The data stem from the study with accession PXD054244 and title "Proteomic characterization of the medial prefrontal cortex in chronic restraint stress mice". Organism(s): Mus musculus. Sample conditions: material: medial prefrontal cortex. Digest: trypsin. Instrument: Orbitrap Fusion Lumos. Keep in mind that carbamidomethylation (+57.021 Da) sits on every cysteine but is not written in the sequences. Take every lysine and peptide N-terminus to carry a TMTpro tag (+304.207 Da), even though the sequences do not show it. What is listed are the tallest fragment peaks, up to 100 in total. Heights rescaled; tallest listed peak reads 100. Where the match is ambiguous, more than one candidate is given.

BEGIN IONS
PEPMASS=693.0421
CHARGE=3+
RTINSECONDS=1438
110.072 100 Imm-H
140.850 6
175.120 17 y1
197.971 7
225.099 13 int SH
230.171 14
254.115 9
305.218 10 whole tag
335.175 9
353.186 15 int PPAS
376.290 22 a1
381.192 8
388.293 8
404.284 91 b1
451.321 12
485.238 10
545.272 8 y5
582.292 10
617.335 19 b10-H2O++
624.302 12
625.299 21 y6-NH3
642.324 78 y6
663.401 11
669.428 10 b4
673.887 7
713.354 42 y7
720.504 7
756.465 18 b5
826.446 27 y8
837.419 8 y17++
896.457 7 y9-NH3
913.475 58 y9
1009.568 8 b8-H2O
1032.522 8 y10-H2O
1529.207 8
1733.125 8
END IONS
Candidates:
- VPPASPSSHSLAPPSGER: 99%
Calculated monoisotopic mass: 2076.0925 Da
Error: +5.8 ppm
Matched intensity: 80%
Backbone bonds with an ion: 9 of 17
Protein: MAP/microtubule affinity-regulating kinase 4 (Mark4, Q8CIP4)
Residues: 539-556
Precursor neutral mass: 2076.104 Da
Stretches of unproven order: P2-A4, P6-H9, P14-E17